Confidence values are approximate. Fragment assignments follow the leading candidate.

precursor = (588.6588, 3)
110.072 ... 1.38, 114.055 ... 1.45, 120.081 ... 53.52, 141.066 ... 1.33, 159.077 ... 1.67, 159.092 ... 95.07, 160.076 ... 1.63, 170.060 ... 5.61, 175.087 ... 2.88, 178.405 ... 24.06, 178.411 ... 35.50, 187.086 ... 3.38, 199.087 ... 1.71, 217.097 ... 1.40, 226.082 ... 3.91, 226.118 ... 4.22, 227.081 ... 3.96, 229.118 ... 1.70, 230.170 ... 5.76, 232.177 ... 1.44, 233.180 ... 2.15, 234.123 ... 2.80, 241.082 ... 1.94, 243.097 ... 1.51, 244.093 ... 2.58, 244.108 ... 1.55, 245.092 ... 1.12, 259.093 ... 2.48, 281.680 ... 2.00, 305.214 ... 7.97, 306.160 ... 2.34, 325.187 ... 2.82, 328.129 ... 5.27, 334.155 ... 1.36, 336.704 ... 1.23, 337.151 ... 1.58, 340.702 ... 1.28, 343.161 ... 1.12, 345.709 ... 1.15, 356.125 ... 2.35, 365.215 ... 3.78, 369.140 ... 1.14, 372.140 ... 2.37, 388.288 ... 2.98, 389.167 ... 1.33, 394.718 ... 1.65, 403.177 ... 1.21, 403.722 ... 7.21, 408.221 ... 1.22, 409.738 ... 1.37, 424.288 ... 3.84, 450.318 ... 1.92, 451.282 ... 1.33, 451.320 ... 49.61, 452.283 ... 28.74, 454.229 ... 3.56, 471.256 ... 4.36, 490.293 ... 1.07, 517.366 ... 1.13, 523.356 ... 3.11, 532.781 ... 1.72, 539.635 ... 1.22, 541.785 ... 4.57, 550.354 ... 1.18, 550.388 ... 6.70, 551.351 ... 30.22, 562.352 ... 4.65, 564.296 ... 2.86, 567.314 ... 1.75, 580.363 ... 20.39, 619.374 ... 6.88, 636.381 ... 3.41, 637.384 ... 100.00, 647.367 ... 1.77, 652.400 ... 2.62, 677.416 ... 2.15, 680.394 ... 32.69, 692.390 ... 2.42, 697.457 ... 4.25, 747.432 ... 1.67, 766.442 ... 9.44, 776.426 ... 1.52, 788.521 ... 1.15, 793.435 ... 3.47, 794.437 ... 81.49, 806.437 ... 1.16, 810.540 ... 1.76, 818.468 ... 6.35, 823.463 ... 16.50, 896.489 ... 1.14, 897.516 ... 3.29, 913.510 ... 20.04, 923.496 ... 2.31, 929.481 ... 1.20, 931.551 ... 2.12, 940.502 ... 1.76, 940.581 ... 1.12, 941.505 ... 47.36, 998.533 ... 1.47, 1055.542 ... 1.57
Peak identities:
ion	m/z
y1 +K[+304.2071]	451.32
y2 +E	580.36
y3 +G	637.38
y4 +W	823.46
b1 +[+304.2071]-F	452.28
b2 +V	551.35
b3 +E	680.39
b4 +N	794.44
b5 +F	941.51
y2-18	562.35
y2-18^2+	281.68
y3-18	619.37
y4-17	806.44
y4-17^2+	403.72
b4-18	776.43
b5-18	923.50
a1	424.29
a2	523.36
a3	652.40
a4	766.44
a5	913.51
EN-18 internal	226.08
VE internal	229.12
EN internal	244.09
WG internal	244.11
FW-28 internal	306.16
FW internal	334.16
VEN internal	343.16
F immonium	120.08
W immonium	159.09
tag ion	305.21
Top candidate: [+304.2071]-FVENFWGEK[+304.2071]
P(correct): 99%
Calculated monoisotopic mass: 1762.9540 Da
Precursor error: +0.4 ppm
Matched intensity: 75%
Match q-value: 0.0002
Protein's organism: Homo sapiens
Cleavage: one end was not made by the enzyme

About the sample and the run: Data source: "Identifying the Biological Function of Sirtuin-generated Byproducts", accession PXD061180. Sample origin: Homo sapiens. Sample details: strain: HCT116; material: cell lysate; extract: soluble fraction after 48-58 °C heat gradient; multiplexed treatments: water control, O-acetyl-ADP-ribose, ADP-ribose, nicotinamide, NAD, AMP (1 mM each). The enzyme used for digestion was trypsin. The peptide ions were fragmented by HCD; the mass spectrometer was Orbitrap Fusion Lumos.